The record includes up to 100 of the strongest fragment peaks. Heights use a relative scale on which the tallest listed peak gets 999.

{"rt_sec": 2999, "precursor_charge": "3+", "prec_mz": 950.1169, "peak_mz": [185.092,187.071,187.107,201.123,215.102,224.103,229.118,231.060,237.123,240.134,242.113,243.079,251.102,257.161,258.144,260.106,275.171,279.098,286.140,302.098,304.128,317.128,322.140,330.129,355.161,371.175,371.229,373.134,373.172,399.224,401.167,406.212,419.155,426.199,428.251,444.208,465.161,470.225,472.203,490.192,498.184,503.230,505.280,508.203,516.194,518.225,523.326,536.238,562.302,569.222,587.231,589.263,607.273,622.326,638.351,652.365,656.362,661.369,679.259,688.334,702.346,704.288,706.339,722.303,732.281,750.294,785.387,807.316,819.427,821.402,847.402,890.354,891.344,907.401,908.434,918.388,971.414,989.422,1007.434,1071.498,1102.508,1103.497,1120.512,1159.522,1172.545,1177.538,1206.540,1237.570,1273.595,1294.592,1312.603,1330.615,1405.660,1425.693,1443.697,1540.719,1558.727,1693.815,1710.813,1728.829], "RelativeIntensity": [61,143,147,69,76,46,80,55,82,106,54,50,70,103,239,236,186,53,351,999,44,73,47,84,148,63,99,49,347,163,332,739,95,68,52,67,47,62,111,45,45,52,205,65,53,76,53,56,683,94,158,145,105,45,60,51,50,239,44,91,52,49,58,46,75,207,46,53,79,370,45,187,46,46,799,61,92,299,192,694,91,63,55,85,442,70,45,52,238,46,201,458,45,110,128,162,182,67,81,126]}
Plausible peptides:
  ADDVADYGTVIGIDLGTTYSC[Carbamidomethyl]VGVMQK [almost certain]
PTMs: carbamidomethylation on C21; Elemental formula: C122H194N30O44S2; Share of listed intensity explained: 80%; Cleavages seen: 23 of 26; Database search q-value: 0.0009; Source protein: Endoplasmic reticulum chaperone BiP (CTHT_0044200, G0S916); Cleavage: one end was not made by the enzyme; Residues whose order the peaks leave open: A1-D2, T9-V10, Q26-K27
Annotation: 275.171: y2, 406.212: y3, 505.280: y4, 562.302: y5, 661.369: y6, 821.402: y7, 908.434: y8, 1071.498: y9, 1172.545: y10, 1273.595: y11, 1330.615: y12, 1443.697: y13, 1558.727: y14, 1728.829: y16, 187.071: b2, 302.098: b3, 401.167: b4, 472.203: b5, 587.231: b6, 750.294: b7, 807.316: b8, 1007.434: b10, 1120.512: b11, 1177.538: b12, 1405.660: b14, 257.161: y2-H2O, 258.144: y2-NH3, 1312.603: y12-H2O, 1425.693: y13-H2O, 1540.719: y14-H2O, 1710.813: y16-H2O, 569.222: b6-H2O, 732.281: b7-H2O, 890.354: b9-H2O, 989.422: b10-H2O, 1102.508: b11-H2O, 1159.522: b12-H2O, 373.172: a4, 444.208: a5, 722.303: a7, 187.107: int(DV-CO), 201.123: int(TV), 215.102: int(DV), 229.118: int(ID), 231.060: int(DD), 251.102: int(YS), 260.106: int(C[Carbamidomethyl]V), 279.098: int(DY), 286.140: int(DVA), 304.128: int(YGT-H2O), 317.128: int(C[Carbamidomethyl]VG), 322.140: int(YGT), 330.129: int(DDV), 371.229: int(GTVI), 399.224: int(IGID)

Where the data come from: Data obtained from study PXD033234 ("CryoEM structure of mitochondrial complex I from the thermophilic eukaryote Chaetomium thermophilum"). Biological source: Thermochaetoides thermophila. Mitochondrial complex I was purified from the thermophilic fungus Chaetomium thermophilum for a cryo-EM structure study. A single proteomic run checks the protein composition of the purified complex. Sample conditions: material: purified mitochondrial complex I. Peptides were produced with trypsin as the protease. The instrument was Orbitrap Fusion Lumos, and the fragmentation method was HCD.